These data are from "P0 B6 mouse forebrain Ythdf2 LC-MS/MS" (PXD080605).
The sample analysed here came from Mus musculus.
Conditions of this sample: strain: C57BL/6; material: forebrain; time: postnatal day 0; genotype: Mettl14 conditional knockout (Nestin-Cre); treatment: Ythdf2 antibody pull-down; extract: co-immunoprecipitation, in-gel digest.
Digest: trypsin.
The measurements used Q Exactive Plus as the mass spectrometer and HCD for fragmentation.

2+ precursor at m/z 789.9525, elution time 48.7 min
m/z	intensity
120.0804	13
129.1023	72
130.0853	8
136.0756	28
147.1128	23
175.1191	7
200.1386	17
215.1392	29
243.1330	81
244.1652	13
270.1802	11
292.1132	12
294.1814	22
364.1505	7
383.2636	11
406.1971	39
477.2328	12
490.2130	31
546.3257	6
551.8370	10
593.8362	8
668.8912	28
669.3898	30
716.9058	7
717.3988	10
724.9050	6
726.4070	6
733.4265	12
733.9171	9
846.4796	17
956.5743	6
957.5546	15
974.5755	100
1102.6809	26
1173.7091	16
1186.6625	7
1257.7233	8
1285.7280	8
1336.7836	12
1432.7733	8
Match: IEYAKPTRLNVFK
Confidence in the match: 0.99
Lower-ranked matches: none found
Monoisotopic mass: 1577.8930 Da
Mass error: -1.6 ppm
Backbone bonds with an ion: 7 of 12
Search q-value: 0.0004
Species: Mus musculus
Stretches of unproven order: I1-E2, P6-N10
Interpreted peaks: F immonium (120.0804), y1-H2O (129.1023), y1-NH3 (130.0853), Y immonium (136.0756), y1 (147.1128), AK internal (200.1386), a2 (215.1392), b2 (243.1330), y2 (294.1814), EYA internal (364.1505), b3 (406.1971), b4 (477.2328), y9²⁺ (551.8370), b10²⁺ (593.8362), y11²⁺ (668.8912), y11²⁺ M+1 (669.3898), b12²⁺ (716.9058), y12-NH3²⁺ (724.9050), y8-H2O (956.5743), y8-NH3 (957.5546), y8 (974.5755), y9 (1102.6809), y10 (1173.7091), b10 (1186.6625), a11 (1257.7233), b11 (1285.7280), y11 (1336.7836), b12 (1432.7733)